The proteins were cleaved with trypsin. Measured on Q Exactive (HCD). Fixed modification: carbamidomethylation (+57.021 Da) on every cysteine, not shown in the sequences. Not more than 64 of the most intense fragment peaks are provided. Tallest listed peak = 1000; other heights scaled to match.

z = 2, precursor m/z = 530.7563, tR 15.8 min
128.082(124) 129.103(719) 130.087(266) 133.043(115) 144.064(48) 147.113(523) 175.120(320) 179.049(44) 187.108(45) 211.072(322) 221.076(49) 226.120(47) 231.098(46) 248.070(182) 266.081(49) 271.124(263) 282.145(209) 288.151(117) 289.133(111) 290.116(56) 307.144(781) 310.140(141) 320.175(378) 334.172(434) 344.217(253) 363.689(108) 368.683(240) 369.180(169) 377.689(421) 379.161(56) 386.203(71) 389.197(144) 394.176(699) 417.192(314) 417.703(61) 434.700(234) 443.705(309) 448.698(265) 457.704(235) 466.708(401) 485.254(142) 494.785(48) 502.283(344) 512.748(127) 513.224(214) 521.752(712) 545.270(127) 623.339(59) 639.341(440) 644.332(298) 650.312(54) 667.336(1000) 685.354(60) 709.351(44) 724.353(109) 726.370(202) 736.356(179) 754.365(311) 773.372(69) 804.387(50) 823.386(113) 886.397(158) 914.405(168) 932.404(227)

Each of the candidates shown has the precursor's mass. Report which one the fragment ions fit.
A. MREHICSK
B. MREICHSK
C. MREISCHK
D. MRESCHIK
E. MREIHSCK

E, i.e. MREIHSCK. Number of matched b and y ions: 9 for A, 6 for B, 6 for C, 6 for D and 11 for E.

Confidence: 0.98
Peaks accounted for: y1-H2O 129.103 | y1-NH3 130.087 | immonium C(cam) 133.043 | y1 147.113 | int(SC) 248.070 | b2-NH3 271.124 | b2 288.151 | y2-H2O 289.133 | y2-NH3 290.116 | y2 307.144 | b5^2 334.172 | b6-H2O^2 368.683 | b6^2 377.689 | a3 389.197 | y3 394.176 | b3 417.192 | b7-H2O^2 448.698 | b7^2 457.704 | y4-H2O 513.224 | parent-H2O^2 521.752 | a5 639.341 | b5-NH3 650.312 | b5 667.336 | a6 726.370 | b6-H2O 736.356 | b6 754.365 | b7 914.405